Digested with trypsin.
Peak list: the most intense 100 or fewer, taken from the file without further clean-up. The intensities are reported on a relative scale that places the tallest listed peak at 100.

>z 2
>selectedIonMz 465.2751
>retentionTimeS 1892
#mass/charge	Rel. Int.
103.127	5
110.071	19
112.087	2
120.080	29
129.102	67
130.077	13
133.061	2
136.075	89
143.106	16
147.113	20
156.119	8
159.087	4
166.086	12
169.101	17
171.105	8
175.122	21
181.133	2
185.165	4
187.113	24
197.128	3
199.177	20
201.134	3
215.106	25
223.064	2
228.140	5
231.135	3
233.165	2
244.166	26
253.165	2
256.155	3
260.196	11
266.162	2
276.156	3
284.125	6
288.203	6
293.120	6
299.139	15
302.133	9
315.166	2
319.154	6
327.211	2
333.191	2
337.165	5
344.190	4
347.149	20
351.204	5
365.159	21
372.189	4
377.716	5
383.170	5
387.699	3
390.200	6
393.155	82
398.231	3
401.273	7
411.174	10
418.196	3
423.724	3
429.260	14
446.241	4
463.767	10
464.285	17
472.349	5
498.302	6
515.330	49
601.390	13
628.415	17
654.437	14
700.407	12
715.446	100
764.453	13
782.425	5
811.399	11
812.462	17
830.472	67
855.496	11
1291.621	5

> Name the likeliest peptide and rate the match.
VDSINLLR
Confidence in the match: 99%
Next best: nothing close

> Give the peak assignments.
imm. R-NH3: 112.087
y1: 175.122
b3-H2O: 284.125
y2: 288.203
b3: 302.133
int. SIN: 315.166
y4-NH3: 498.302
y4: 515.330
y5: 628.415
y6: 715.446
y7-H2O: 812.462
y7: 830.472

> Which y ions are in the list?
y1, y2, y4, y5, y6 and y7.